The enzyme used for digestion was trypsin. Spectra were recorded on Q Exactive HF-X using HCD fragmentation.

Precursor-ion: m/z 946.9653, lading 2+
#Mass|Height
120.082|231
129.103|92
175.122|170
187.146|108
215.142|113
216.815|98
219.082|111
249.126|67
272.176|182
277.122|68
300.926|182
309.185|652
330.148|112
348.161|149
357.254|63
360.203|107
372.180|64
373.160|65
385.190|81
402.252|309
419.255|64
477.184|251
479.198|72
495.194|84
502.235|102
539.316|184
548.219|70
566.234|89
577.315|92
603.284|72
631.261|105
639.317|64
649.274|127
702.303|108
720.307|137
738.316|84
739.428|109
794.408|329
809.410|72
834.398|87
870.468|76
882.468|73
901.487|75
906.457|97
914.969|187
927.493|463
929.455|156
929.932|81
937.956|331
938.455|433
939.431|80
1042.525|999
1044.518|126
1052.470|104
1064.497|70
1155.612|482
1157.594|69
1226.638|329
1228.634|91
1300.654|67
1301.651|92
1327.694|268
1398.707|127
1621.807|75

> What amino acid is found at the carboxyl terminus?
That is arginine (R).

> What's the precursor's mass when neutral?
Multiplying (m/z − 1.00728) by 2 gives a neutral mass of 1891.916 Da.

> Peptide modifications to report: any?
Yes; oxidation on M4 and deamidation on N9.

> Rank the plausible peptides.
EFAM[Oxidation]ATALN[Deamidated]GMSLHGGLR
Chance of being right: 99%

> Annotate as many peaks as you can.
120.082 immonium F, 175.122 y1, 219.082 int. AM[Oxidation], 249.126 a2, 277.122 b2, 330.148 b3-H2O, 348.161 b3, 402.252 y4, 477.184 b4-H2O, 495.194 b4, 502.235 b5-CH4SO, 539.316 y5, 548.219 b5-H2O, 566.234 b5, 603.284 b6-CH4SO, 649.274 b6-H2O, 720.307 b7-H2O, 738.316 b7, 739.428 y7, 870.468 y8, 914.969 p-CH4SO²⁺, 927.493 y9, 937.956 p-H2O²⁺, 938.455 p-NH3²⁺, 1042.525 y10, 1155.612 y11, 1226.638 y12, 1327.694 y13, 1398.707 y14

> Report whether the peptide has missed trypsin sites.
No, none.

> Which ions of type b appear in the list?
b2, b3, b4, b5 and b7.

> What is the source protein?
Transketolase (tkt, A0A1D2K664, Brochothrix thermosphacta), residues 410 to 427.

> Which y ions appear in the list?
y1, y4, y5, y7, y8, y9, y10, y11, y12, y13 and y14.